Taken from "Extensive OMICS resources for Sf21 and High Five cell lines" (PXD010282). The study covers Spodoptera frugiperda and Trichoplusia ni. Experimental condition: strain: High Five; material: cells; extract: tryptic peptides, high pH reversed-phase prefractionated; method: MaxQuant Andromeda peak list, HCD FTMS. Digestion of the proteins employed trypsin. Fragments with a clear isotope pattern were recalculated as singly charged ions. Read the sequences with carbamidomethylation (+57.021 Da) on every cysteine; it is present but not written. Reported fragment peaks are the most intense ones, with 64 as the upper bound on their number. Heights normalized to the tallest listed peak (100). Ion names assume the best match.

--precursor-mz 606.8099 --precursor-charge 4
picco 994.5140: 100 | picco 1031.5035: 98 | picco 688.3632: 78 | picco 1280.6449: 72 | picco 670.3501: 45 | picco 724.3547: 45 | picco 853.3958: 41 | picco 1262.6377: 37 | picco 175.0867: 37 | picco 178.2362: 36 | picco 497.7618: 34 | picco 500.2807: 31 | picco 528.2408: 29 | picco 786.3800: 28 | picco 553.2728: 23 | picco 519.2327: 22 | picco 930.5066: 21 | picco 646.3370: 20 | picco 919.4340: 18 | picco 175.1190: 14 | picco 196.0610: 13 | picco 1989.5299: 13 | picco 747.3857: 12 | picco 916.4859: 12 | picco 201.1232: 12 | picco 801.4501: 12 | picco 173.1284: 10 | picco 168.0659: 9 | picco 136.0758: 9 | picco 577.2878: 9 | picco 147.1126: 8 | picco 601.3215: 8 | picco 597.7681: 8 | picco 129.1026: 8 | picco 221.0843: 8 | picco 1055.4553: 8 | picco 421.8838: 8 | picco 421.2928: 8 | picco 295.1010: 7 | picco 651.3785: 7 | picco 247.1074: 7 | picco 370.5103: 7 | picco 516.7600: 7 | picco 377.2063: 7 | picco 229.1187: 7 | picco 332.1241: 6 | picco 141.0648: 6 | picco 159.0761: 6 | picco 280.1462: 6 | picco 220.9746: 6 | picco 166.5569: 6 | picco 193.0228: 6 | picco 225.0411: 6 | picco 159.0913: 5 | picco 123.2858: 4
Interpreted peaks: 147.1126 [y_1], 994.5140 [y_8], 497.7618 [y_8++], 1280.6449 [y_11], 500.2807 [b_4], 688.3632 [b_6], 801.4501 [b_7], 916.4859 [b_8], 1031.5035 [b_9], 129.1026 [y_1-H2O], 553.2728 [y_9-NH3++], 1262.6377 [y_11-H2O], 670.3501 [b_6-H2O], 141.0648 [int(GT-H2O)], 159.0761 [int(GT)], 173.1284 [int(SI-CO)], 201.1232 [int(SI)], 229.1187 [int(ID)]
Possible sequences:
1) LRETTSIDDLGTQPLM(ox)HPQQK [0.90]
PTMs: oxidation on M16
Elemental formula: C102H170N30O36S
Mass error: -0.4 ppm
Intensity explained: 54%
Cleavages seen: 8 of 20
Protein match: Succinate dehydrogenase assembly factor 4, mitochondrial (LOC113493475, A0A7E5VGA6)
Observed mass: 2423.210 Da
Order not fixed by the main ion series: L1-T4, T5-S6, G11-Q13, P14-Q20